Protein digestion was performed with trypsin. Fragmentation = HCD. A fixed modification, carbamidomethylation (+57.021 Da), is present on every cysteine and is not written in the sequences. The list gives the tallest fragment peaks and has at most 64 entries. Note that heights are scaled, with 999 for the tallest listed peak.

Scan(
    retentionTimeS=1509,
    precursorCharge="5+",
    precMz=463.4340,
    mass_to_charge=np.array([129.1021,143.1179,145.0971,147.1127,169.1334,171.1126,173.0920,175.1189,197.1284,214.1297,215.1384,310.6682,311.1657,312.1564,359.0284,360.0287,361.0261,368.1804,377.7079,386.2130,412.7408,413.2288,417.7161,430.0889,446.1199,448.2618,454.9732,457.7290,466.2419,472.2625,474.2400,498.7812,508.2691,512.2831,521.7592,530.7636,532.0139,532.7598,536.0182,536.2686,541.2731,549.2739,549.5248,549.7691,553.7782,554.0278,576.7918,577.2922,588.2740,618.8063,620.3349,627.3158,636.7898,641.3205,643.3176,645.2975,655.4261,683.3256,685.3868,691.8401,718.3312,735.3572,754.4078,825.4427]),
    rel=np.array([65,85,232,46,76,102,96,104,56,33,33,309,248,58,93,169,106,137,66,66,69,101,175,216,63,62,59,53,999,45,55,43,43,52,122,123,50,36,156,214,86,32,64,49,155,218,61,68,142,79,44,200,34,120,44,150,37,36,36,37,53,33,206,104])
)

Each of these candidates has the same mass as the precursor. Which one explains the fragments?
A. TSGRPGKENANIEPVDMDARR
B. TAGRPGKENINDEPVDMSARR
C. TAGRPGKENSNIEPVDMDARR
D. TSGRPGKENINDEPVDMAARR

B. b and y ions matched in the spectrum: 1 for A, 16 for B, 4 for C and 1 for D.

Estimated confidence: high
Explained peaks: a(2) 145.0971, int(PV-CO) 169.1334, b(2) 173.0920, y(1) 175.1189, int(PV) 197.1284, int(GR) 214.1297, y(5) 2+ 310.6682, y(8) 3+ 311.1657, int(PVD) 312.1564, y(6) 2+ 368.1804, b(4) 386.2130, y(7) 2+ 417.7161, y(8)-NH3 2+ 457.7290, y(8) 2+ 466.2419, y(4)-NH3 472.2625, y(9)-H2O 2+ 521.7592, y(9) 2+ 530.7636, y(10) 2+ 588.2740, b(12)-NH3 2+ 618.8063, y(5) 620.3349, b(12) 2+ 627.3158, y(11)-NH3 2+ 636.7898, y(17) 3+ 643.3176, y(11) 2+ 645.2975, b(13)-NH3 2+ 683.3256, b(13) 2+ 691.8401, y(6)-NH3 718.3312, y(6) 735.3572